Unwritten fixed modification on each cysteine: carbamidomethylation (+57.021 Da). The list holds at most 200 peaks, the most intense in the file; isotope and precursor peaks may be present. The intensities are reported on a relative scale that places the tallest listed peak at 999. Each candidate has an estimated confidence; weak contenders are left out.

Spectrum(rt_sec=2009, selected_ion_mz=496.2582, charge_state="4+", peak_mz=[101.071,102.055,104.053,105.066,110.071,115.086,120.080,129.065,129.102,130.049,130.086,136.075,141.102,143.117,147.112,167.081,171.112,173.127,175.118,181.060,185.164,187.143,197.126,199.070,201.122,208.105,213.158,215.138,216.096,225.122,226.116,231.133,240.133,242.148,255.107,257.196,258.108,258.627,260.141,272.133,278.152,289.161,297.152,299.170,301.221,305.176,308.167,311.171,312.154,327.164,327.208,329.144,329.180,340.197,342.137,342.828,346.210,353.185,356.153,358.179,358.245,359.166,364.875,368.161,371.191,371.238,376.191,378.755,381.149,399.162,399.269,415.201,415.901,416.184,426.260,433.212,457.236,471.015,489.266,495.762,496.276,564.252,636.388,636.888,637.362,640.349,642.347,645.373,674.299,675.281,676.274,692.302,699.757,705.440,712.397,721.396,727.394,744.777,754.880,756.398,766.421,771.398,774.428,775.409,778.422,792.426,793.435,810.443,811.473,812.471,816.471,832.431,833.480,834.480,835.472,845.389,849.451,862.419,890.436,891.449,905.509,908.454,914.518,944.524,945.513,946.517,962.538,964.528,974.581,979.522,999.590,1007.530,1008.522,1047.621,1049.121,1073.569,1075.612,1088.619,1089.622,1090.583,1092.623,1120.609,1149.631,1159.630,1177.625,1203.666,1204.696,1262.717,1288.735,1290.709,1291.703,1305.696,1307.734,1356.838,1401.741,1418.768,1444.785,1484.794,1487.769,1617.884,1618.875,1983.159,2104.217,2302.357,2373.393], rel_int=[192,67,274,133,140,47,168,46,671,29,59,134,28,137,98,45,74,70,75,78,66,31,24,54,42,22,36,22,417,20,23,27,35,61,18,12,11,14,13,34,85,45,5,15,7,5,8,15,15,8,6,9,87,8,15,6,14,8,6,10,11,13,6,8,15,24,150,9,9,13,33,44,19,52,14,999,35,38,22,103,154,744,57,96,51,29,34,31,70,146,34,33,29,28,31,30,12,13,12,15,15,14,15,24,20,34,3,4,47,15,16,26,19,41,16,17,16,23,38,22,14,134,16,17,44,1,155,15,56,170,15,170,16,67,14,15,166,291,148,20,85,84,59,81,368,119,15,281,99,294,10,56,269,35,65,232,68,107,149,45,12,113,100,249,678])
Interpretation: SQLQEGKHVIGLQMGSNR [very likely, 90%]
Precursor mass error: -6.4 ppm; Backbone bonds with an ion: 14 of 17; From protein: Transgelin (TAGLN, Q01995); Taxon: Homo sapiens; Order not fixed by the main ion series: S1-Q2, E5-K7
Fragment matches:
m/z 433.212: y4
m/z 564.252: y5
m/z 216.096: b2
m/z 1177.625: b11
m/z 1290.709: b12
m/z 1262.717: a12
m/z 104.053: M immonium
m/z 1418.768: b13
m/z 101.071: Q immonium
m/z 1007.530: b9
m/z 979.522: a9
m/z 376.191: y3
m/z 675.281: y6-NH3
m/z 110.071: H immonium
m/z 143.117: int(IG-CO)
m/z 908.454: b8
m/z 329.180: b3
m/z 1120.609: b10
m/z 175.118: y1
m/z 171.112: int(IG)
m/z 674.299: y6-H2O
m/z 102.055: E immonium
m/z 185.164: int(VI-CO)
m/z 1401.741: b13-NH3
m/z 242.148: int(QL)
m/z 1149.631: a11
m/z 199.070: b2-NH3
m/z 416.184: y4-NH3
m/z 289.161: y2
m/z 415.201: y4-H2O
m/z 890.436: b8-H2O
m/z 213.158: int(VI)
m/z 457.236: b4
m/z 272.133: y2-NH3
m/z 775.409: b14^2+
m/z 862.419: y8
m/z 208.105: y4-H2O^2+
m/z 845.389: y8-NH3
m/z 299.170: int(GLQ)
m/z 312.154: b3-NH3
m/z 311.171: b3-H2O
m/z 371.191: int(LQE)
m/z 771.398: b7
m/z 359.166: y3-NH3
m/z 754.880: y14-NH3^2+
m/z 258.108: int(QE)
m/z 1291.703: b12 M+1
m/z 358.179: y3-H2O

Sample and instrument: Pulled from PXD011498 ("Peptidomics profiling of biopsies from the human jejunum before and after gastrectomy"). Source organism: Homo sapiens. Sample conditions: material: jejunum biopsy tissue; extract: peptides, guanidine HCl homogenate, acetonitrile precipitation, HLB solid phase extraction, reduced and alkylated. The peptides under study were measured in the absence of a protease digestion step. Spectra from Q Exactive.